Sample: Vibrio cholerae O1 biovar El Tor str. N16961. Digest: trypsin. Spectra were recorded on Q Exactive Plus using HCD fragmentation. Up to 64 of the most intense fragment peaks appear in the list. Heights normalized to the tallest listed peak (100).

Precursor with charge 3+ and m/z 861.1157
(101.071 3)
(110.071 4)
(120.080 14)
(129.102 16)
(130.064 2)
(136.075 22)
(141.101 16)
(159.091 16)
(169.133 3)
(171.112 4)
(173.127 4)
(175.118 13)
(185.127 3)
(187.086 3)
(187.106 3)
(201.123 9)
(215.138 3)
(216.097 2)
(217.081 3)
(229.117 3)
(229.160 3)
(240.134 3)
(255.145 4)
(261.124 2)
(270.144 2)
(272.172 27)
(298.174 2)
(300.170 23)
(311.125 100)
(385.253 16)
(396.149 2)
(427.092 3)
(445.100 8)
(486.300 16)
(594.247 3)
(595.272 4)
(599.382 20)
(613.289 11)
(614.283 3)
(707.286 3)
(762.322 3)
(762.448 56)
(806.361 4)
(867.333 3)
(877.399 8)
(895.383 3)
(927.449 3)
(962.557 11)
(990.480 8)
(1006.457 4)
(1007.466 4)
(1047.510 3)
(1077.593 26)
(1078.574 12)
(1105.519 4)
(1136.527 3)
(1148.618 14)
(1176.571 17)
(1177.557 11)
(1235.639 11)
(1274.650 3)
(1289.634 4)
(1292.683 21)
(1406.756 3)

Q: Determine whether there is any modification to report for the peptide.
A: No modifications to list.

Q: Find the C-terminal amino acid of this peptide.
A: Residue: arginine (R).

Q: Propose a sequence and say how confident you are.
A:
1) LWYGDKNEVALGSADTVYLTLPR [99%]

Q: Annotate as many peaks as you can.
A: y1 175.118; y2 272.172; y3 385.253; y4 486.300; y5 599.382; y6 762.448; y8 962.557; y9 1077.593; y10 1148.618; y11 1235.639; y12 1292.683; b2 300.170; b7 877.399; b8 1006.457; b9 1105.519; b10 1176.571; b11 1289.634; y2-NH3 255.145; y12-H2O 1274.650; int. VA 171.112; int. TV-CO 173.127; int. AL 185.127; int. TV 201.123; int. LT 215.138; int. GSA 216.097; int. DT 217.081; int. EV 229.117; Imm-Y 136.075; Imm-W 159.091; b8 isotope 1007.466

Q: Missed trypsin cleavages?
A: Count: 1. Location: after K6.

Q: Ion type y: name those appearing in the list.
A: y1, y2, y3, y4, y5, y6, y8, y9, y10, y11 and y12.